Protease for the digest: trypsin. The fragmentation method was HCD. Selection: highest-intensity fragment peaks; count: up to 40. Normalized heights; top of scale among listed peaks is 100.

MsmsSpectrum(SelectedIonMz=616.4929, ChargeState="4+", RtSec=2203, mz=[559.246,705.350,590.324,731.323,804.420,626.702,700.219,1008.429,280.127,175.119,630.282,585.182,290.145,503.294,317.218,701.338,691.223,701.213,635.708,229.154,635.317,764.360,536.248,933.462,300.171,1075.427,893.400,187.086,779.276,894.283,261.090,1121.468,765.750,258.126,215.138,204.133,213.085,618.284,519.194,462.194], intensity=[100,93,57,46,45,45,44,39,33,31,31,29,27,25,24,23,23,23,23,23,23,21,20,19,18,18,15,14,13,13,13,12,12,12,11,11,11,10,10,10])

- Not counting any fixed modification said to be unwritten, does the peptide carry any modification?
  Yes. On the peptide: carbamidomethylation on C8.

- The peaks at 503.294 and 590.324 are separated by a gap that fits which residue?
  Peak-to-peak difference 87.030; matches serine (S), residue mass 87.032.

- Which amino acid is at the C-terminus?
  R (arginine).

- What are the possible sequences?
  HDHEMEDC(cam)DTEMEVDSSQLR (confidence 0.99)

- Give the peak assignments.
  705.350 → y6
590.324 → y5
804.420 → y7
626.702 → b10-H2O 2+
175.119 → y1
585.182 → b9 2+
503.294 → y4
691.223 → b11-H2O 2+
635.708 → b10 2+
933.462 → y8
779.276 → b6
261.090 → int(EM)
765.750 → b12 2+
519.194 → b4